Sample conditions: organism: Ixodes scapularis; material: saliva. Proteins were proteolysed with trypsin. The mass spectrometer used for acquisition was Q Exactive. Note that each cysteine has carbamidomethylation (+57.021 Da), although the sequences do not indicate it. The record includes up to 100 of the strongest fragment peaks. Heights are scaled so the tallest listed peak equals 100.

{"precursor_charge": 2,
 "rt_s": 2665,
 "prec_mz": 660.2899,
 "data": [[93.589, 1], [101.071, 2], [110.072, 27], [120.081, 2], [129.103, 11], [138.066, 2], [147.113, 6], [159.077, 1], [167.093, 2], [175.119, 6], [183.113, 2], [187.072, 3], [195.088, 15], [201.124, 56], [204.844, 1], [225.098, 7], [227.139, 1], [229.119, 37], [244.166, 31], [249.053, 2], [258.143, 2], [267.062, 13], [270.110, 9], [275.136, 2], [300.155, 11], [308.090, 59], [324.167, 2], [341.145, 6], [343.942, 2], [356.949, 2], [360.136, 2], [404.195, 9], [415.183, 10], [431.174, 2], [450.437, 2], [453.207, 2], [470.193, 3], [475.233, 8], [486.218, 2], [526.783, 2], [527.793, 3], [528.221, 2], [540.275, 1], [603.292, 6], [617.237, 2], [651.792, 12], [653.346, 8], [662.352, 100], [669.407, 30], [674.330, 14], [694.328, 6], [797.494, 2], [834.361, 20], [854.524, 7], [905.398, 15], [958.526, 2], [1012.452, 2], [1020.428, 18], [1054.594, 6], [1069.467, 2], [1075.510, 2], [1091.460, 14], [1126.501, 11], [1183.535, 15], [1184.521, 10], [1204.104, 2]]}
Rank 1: DLADACAQACPK (99%)
Precursor error: +0.5 ppm
Matched intensity: 41%
Backbone bonds with an ion: 10 of 11
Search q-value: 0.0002
Source protein: Malate dehydrogenase, mitochondrial (8028863, B7PH44)
Position in protein: 127-138
Neutral mass: 1318.565 Da
Residues the ladder does not order: D1-L2
Assigned peaks: 101.071 immonium Q, 129.103 y1-H2O, 147.113 y1, 201.124 a2, 227.139 y2-NH3, 229.119 b2, 244.166 y2, 300.155 b3, 360.136 int(CAQ), 404.195 y3, 415.183 b4, 431.174 int(ACAQ), 453.207 y8 2+, 475.233 y4, 486.218 b5, 603.292 y5, 674.330 y6, 834.361 y7, 905.398 y8, 1020.428 y9, 1091.460 y10